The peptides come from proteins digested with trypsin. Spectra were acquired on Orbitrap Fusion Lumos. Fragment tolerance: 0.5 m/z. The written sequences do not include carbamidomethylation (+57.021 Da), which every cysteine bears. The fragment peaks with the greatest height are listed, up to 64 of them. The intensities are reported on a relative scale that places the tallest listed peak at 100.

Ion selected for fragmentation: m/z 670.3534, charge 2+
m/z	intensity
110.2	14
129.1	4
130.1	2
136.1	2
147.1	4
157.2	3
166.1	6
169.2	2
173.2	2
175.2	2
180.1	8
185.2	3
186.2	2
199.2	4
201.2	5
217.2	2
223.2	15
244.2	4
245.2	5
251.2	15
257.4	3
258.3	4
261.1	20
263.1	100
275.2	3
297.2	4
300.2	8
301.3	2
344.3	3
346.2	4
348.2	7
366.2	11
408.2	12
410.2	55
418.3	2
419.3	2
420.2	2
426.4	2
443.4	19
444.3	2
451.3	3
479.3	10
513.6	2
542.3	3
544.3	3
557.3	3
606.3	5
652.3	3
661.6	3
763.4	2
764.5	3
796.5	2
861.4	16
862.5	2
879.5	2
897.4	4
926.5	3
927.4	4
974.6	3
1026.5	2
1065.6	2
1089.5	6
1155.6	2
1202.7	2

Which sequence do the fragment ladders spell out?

The neutral mass of the precursor (m/z 670.3534, 2+) is 1338.692 Da.

Here is the y series, read from the C-terminus and starting from water plus a proton (19.018):
y1 147.1: +128.1 = K/Q
y2 275.2: +128.1 = K/Q
y3 346.2: +71.0 = A
y4 443.4: +97.2 = P
y5 544.3: +100.9 = T
y7 764.5: +220.2 = a gap that may be G + Y (this step gives no order)
y8 861.4: +96.9 = P
y9 974.6: +113.2 = L/I
y10 1089.5: +114.9 = D
y11 1202.7: +113.2 = L/I
The gap from the last y ion to the whole peptide (MH+) is 137.0, which corresponds to H

b series from the N-terminal end, starting value H+ (1.007):
b2 251.2: +250.2 = a gap that may be H + L/I, or S + Y (this step gives no order)
b3 366.2: +115.0 = D
b4 479.3: +113.1 = L/I
b 796.5: +317.2 = a gap that may be M + W (this step gives no order)
b 897.4: +100.9 = T
b 1065.6: +168.2 = a gap that may be A + P (this step gives no order)
From the last b ion up to MH+ less water: 256.1 = a mass that would fit K/Q + K/Q

Partial sequence: HLDLP<220.2>TPA(K/Q)(K/Q). L = Leu or Ile.

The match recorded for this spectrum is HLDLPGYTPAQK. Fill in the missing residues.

The gap of 220.2 is GY, calculated 220.085.
Calculated mass 1338.693 Da; observed 1338.692 Da.

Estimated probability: 0.99
Labelled peaks: y1-H2O at 129.1 | imm Y at 136.1 | y1 at 147.1 | a2 at 223.2 | b2 at 251.2 | y2 at 275.2 | y3 at 346.2 | b3-H2O at 348.2 | b3 at 366.2 | y4 at 443.4 | y4 M+1 at 444.3 | a4 at 451.3 | b4 at 479.3 | y5 at 544.3 | precursor-H2O++ at 661.6 | y7 at 764.5 | b7 at 796.5 | y8 at 861.4 | y8 M+1 at 862.5 | b8-H2O at 879.5 | b8 at 897.4 | y9 at 974.6 | b10 at 1065.6 | y10 at 1089.5 | y11 at 1202.7